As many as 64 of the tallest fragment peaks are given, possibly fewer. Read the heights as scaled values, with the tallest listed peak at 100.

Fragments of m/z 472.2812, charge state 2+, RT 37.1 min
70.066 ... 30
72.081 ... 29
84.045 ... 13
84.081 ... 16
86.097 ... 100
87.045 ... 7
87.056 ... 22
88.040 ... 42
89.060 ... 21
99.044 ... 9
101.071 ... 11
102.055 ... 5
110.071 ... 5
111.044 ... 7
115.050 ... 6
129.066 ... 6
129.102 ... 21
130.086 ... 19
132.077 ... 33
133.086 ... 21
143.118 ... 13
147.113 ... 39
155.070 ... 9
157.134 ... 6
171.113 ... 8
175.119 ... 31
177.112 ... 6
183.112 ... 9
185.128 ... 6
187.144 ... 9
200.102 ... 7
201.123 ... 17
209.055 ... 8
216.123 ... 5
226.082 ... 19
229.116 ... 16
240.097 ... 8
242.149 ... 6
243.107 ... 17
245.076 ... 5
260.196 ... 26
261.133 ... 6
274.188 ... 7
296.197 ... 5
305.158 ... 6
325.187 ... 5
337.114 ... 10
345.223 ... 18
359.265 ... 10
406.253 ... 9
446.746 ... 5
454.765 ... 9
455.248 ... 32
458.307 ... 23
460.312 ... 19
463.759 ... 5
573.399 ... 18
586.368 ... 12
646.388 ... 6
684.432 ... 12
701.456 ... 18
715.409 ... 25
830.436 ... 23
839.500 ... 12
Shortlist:
1) NQQLTVIK: 99%
Modifications: none | Formula: C41H74N12O13 | Theoretical neutral mass: 942.5498 Da | Error: -2.1 ppm | Intensity explained: 42% | Bonds covered: 6 of 7 | Source protein: Translation initiation factor IF-3 (infC, A0A9R0UBG6) | Residues: 67-74 | Protein's organism: Amycolatopsis mediterranei | Measured neutral mass: 942.548 Da | Stretches of unproven order: N1-Q2
Labelled peaks:
147.113  y1
260.196  y2
359.265  y3
460.312  y4
573.399  y5
701.456  y6
243.107  b2
129.102  y1-H2O
130.086  y1-NH3
684.432  y6-NH3
406.253  y7-H2O^2+
226.082  b2-NH3
87.056  a1
72.081  immonium V
84.045  immonium Q-NH3
84.081  immonium K-NH3
86.097  immonium L/I
101.071  immonium Q
Probable co-eluting peptide: LDEQIAVR, 2+, precursor 472.26. Ions: y1 175.119, b2 229.116, y2 274.188, y3 345.223, y4 458.307, y5 586.368, y6 715.409, y7 830.436

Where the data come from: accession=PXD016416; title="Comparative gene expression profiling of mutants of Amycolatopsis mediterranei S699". Organism of origin: Amycolatopsis mediterranei S699. Recorded for this sample: material: cells. The peptides come from proteins digested with trypsin. The instrument was Q Exactive.